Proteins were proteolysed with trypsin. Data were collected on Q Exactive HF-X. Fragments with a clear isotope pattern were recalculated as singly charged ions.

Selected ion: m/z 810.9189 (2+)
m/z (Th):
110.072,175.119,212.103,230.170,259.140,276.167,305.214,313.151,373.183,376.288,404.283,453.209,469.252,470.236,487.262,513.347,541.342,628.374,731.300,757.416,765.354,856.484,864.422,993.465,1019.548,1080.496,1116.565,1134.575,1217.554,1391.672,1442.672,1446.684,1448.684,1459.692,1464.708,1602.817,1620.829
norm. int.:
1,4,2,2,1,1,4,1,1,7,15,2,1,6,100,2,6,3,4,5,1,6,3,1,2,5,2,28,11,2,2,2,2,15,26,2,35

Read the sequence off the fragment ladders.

From precursor m/z 810.9189 and charge 2+, the neutral mass comes to 1619.823 Da.

y fragments, read from the C-terminus, starting with one water and one proton (19.018):
y1 175.119: +156.101 = R
y2 276.167: +101.048 = T
y4 487.262: +211.095 = a gap that fits N + P (order open)
y6 765.354: +278.092 = a gap that fits D + Y, or F + M, or M + M(+15.99) (order open)
y7 864.422: +99.068 = V
y8 993.465: +129.043 = E
y9 1080.496: +87.031 = S
y10 1217.554: +137.058 = H
Whole peptide (MH+) minus the last y ion: 403.28 = V with the terminal +304.21

b ions, from the N-terminus, starting at a proton (1.007):
b1 404.283: +403.276 = V with the terminal +304.21
b2 541.342: +137.059 = H
b3 628.374: +87.032 = S
b4 757.416: +129.042 = E
b5 856.484: +99.068 = V
b6 1019.548: +163.064 = Y
b7 1134.575: +115.027 = D

The steps fix [TMTpro]-VHSEVYD[gap 211.095]TR, where a mass stands for residues that they leave open.

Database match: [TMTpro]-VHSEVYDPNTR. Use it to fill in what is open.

211.095: PN, 211.096 by calculation
The peptide's calculated mass is 1619.823 Da.

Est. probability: 0.99
Fragment annotation: 487.262 y4, 1620.829 parent, 1134.575 b7, 404.283 b1, 1217.554 y10, 376.288 a1, 541.342 b2, 470.236 y4-NH3, 856.484 b5, 757.416 b4, 1080.496 y9, 175.119 y1, 305.214 cleaved tag, 864.422 y7, 628.374 b3, 1019.548 b6, 453.209 HSEV internal, 212.103 PN internal, 513.347 a2, 1116.565 b7-H2O, 313.151 PNT internal, 110.072 immonium H, 373.183 y3-NH3, 469.252 y4-H2O, 765.354 y6, 993.465 y8, 276.167 y2, 259.140 y2-NH3